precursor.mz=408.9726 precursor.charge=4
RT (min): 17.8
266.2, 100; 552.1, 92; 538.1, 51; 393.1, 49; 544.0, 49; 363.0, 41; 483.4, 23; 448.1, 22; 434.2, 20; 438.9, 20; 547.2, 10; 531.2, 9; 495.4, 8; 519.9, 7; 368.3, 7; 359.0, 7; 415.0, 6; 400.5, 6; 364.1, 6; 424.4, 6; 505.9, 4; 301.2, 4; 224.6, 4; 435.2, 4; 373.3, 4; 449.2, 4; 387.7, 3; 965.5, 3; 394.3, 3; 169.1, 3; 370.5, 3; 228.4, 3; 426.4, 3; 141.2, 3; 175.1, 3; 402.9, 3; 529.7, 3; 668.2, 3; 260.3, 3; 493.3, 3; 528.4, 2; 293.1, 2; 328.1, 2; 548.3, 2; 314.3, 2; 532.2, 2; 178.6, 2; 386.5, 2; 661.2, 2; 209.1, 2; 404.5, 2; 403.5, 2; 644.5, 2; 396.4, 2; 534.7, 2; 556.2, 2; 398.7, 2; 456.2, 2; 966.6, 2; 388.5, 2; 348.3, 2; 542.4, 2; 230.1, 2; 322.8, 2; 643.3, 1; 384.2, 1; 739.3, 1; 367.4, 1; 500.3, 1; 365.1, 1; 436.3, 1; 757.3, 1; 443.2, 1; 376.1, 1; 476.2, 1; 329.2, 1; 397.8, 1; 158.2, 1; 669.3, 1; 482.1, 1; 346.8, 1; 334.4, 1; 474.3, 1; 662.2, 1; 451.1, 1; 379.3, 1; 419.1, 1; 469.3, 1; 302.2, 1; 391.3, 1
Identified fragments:
175.1 y1
363.0 y3
434.2 y4
531.2 y5
266.2 y5++
668.2 y6
495.4 y9++
544.0 y10++
301.2 b1
547.2 b3
965.5 b7
483.4 b7++
552.1 b8++
438.9 y8++ or b6-H2O++
448.1 b2 or b6++
364.1 y3 isotope
435.2 y4 isotope
532.2 y5 isotope
548.3 b3 isotope
669.3 y6 isotope
966.6 b7 isotope
Peptide matches: {"(+229.16)-AM(+15.99)VPLHAHPAGMR": "near certain"}
Modified residues: a TMT 6/10/11-plex tag on the N-terminus and oxidation on M2; Cleavages seen: 8 of 12; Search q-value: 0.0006; Stretches of unproven order: M2-V3, L5-A7, G11-M12

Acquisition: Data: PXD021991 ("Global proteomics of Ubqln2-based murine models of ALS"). The study's record names Homo sapiens and Mus musculus. Conditions of this sample: material: hippocampus; tmt channels: Ubqln2 knockout and wild type littermates mixed; method: TMT10-plex SPS-MS3, Orbitrap Fusion; fraction: 1. The digestion used trypsin. Fragmentation by CID. Fragment m/z values are accurate only to about 0.5.